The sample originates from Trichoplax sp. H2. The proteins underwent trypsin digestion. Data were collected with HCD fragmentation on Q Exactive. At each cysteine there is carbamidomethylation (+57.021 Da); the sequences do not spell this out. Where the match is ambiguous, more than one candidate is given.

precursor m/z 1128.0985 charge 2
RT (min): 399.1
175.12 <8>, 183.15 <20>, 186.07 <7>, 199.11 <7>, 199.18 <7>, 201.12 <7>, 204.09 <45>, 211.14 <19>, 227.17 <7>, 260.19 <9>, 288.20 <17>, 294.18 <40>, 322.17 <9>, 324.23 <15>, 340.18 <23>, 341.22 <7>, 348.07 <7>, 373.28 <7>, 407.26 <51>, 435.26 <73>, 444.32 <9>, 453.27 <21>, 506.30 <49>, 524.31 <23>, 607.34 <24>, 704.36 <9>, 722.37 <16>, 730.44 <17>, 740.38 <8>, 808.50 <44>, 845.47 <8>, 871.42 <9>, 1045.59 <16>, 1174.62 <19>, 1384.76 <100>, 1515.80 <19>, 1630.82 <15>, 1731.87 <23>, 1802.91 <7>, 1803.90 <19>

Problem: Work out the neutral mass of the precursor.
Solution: The expression (m/z − 1.00728) × 2 evaluates to 2254.182 Da.

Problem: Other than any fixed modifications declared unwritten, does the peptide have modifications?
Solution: Negative.

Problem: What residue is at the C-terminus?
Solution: It is lysine (K).

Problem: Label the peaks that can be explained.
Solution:
| m/z | ion |
|---|---|
| 183.15 | internal-PL-CO |
| 199.11 | a2 |
| 199.18 | internal-LL-CO |
| 201.12 | internal-SL |
| 211.14 | internal-PL |
| 227.17 | internal-LL |
| 260.19 | y2 |
| 322.17 | b3-H2O |
| 324.23 | internal-PLL |
| 340.18 | b3 |
| 373.28 | y3 |
| 435.26 | b4-H2O |
| 444.32 | y4 |
| 453.27 | b4 |
| 506.30 | b5-H2O |
| 524.31 | b5 |
| 607.34 | b6-H2O |
| 722.37 | b7-H2O |
| 730.44 | y7 |
| 740.38 | b7 |
| 845.47 | y8 |
| 871.42 | b8 |
| 1045.59 | y10 |
| 1174.62 | y11 |
| 1384.76 | y13 |
| 1515.80 | y14 |
| 1630.82 | y15 |
| 1731.87 | y16 |
| 1802.91 | y17 |

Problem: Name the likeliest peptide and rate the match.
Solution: {"EPLLATDMPIESLDSAQALIK": "99%"}

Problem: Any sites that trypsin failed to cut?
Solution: None.

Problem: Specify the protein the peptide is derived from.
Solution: SH3 domain-containing protein (TRIADDRAFT_59818, B3S6I6, Trichoplax adhaerens), residues 497 to 517.

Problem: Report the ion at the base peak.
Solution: The m/z 1384.76 peak is y13, meaning the last 13 residues (PIESLDSAQALIK), charge 1+.

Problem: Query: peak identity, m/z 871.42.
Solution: m/z 871.42: b8, the first 8 residues (EPLLATDM), charge 1+.